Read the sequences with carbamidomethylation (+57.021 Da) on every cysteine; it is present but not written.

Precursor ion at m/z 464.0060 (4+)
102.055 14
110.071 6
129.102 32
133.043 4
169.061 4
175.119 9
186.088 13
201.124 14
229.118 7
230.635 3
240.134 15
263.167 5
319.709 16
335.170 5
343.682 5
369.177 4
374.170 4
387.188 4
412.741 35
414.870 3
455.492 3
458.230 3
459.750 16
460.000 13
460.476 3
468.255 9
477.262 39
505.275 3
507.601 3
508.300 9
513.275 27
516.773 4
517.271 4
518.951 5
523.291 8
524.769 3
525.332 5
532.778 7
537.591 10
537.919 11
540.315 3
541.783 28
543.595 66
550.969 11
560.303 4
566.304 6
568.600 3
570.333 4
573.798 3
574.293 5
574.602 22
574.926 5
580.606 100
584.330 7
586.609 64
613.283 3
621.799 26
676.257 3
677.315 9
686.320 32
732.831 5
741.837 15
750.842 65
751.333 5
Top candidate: GQIPRPRPQHPERER [60%]
Neutral mass: 1851.995 Da
Fragment annotation: 175.119 = y1 | 230.635 = y3^2 | 343.682 = y5^2 | 524.769 = y8^2 | 518.951 = y12^3 | 186.088 = b2 | 584.330 = b10^2 | 560.303 = b14^3 | 335.170 = y5-NH3^2 | 169.061 = b2-NH3 | 459.750 = p-NH3^4 | 102.055 = Imm-E | 110.071 = Imm-H | 460.000 = p-NH3^4+i

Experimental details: Recorded for this sample: material: tempeh; extract: SDS lysate, S-Trap tryptic peptides. Proteolytic enzyme: trypsin. Setup: Orbitrap Exploris 480, HCD.